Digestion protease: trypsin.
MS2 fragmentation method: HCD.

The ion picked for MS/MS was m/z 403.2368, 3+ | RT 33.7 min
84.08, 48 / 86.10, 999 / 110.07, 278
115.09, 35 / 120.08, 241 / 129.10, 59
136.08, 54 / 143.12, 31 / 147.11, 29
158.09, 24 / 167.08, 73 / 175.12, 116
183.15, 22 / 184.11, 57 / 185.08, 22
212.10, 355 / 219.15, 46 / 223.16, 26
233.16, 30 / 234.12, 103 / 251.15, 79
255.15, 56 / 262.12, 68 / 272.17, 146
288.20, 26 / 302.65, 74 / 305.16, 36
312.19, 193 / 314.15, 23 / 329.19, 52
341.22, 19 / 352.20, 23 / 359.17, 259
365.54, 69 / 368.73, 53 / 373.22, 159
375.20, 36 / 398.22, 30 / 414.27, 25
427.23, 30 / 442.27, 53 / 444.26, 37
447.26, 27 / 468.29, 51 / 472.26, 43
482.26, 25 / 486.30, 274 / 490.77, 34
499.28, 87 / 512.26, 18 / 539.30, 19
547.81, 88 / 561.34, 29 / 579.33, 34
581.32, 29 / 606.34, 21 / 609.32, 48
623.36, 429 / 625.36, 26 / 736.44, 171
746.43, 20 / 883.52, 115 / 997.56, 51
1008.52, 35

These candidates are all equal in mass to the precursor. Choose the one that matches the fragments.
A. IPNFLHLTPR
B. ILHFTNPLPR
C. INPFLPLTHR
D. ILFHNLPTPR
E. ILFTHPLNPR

Answer: A

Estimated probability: 99%
Matched peaks: 175.12 [y1] | 272.17 [y2] | 373.22 [y3] | 486.30 [y4] | 623.36 [y5] | 312.19 [y5++] | 736.44 [y6] | 368.73 [y6++] | 883.52 [y7] | 997.56 [y8] | 499.28 [y8++] | 547.81 [y9++] | 365.54 [y9+++] | 472.26 [b4] | 158.09 [y1-NH3] | 255.15 [y2-NH3] | 468.29 [y4-H2O] | 606.34 [y5-NH3] | 490.77 [y8-NH3++] | 539.30 [y9-NH3++] | 183.15 [a2] | 444.26 [a4] | 184.11 [PN-CO internal] | 212.10 [PN internal] | 223.16 [LH-CO internal] | 234.12 [NF-CO internal] | 251.15 [LH internal] | 262.12 [NF internal] | 352.20 [HLT internal] | 359.17 [PNF internal] | 375.20 [NFL internal] | 398.22 [FLH internal] | 512.26 [NFLH internal] | 609.32 [PNFLH internal] | 86.10 [Imm-L/I] | 110.07 [Imm-H] | 120.08 [Imm-F]